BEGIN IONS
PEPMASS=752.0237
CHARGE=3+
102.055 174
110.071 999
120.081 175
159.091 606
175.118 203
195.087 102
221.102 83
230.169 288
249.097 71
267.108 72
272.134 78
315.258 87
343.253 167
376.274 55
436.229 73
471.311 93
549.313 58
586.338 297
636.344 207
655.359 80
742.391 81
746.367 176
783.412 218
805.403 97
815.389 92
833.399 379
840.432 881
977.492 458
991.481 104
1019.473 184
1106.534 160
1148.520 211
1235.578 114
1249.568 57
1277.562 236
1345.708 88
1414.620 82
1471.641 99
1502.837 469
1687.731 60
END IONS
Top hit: [+229.1629]-IQDC[+57.0215]SWEEHGFSLFNR 0.99
Modifications: a TMT 6/10/11-plex tag on the N-terminus and carbamidomethylation on C4
Calculated monoisotopic mass: 2253.0476 Da
Precursor mass error: +0.7 ppm
Intensity explained: 90%
Bonds covered: 14 of 15
Protein: Sestrin (NEMVEDRAFT_v1g188161, A7SCG7)
Annotated peaks: 175.118 y1 +R, 436.229 y3 +FN, 549.313 y4 +L, 636.344 y5 +S, 783.412 y6 +F, 840.432 y7 +G, 977.492 y8 +H, 1106.534 y9 +E, 1235.578 y10 +E, 343.253 b1 +[+229.1629]-I, 471.311 b2 +Q, 586.338 b3 +D, 746.367 b4 +C[+57.0215], 833.399 b5 +S, 1019.473 b6 +W, 1148.520 b7 +E, 1277.562 b8 +E, 1414.620 b9 +H, 1471.641 b10 +G, 272.134 y2-17, 815.389 b5-18, 1687.731 b12-18, 315.258 a1, 805.403 a5, 991.481 a6, 1249.568 a8, 195.087 int HG, 249.097 int EH-18, 267.108 int EH, 102.055 immonium E, 110.071 immonium H, 120.081 immonium F, 159.091 immonium W, 230.169 whole tag

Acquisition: The sample was taken from Nematostella vectensis. Sample conditions: material: decellularized mesoglea (extracellular matrix). The protease used was trypsin. Analysis was carried out on Q Exactive.